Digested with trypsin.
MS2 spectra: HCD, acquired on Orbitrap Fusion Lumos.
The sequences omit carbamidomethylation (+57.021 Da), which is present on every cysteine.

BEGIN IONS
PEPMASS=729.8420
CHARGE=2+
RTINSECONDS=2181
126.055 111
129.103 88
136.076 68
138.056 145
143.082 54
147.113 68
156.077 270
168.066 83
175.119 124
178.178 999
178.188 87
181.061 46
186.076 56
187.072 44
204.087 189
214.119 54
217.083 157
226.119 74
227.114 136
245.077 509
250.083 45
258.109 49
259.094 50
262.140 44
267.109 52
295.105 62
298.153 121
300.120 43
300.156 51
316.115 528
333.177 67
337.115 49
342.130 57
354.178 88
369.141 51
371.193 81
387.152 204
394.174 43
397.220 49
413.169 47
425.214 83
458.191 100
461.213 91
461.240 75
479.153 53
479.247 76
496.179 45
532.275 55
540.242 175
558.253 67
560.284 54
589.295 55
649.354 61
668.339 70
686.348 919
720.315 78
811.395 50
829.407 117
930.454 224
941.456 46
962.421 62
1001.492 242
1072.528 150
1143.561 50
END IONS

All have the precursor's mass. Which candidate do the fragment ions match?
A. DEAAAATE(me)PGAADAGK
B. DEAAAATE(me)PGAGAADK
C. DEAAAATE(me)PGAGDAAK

Select B (DEAAAATE(me)PGAGAADK). Count of matched b and y ions: 14 for A, 16 for B and 14 for C.

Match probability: 90%
Fragment annotation:
- 129.103: y1-H2O+
- 143.082: int. AA
- 147.113: y1+
- 187.072: int. AD
- 214.119: int. AAA
- 217.083: a2+
- 226.119: int. PGA
- 245.077: b2+
- 258.109: int. AAD
- 262.140: y2+
- 316.115: b3+
- 333.177: y3+
- 354.178: int. PGAGA
- 369.141: b4-H2O+
- 387.152: b4+
- 425.214: int. PGAGAA
- 458.191: b5+
- 461.240: y5+
- 532.275: y6+
- 589.295: y7+
- 668.339: y8-H2O+
- 686.348: y8+
- 811.395: y9-H2O+
- 829.407: y9+
- 930.454: y10+
- 1001.492: y11+
- 1072.528: y12+
- 1143.561: y13+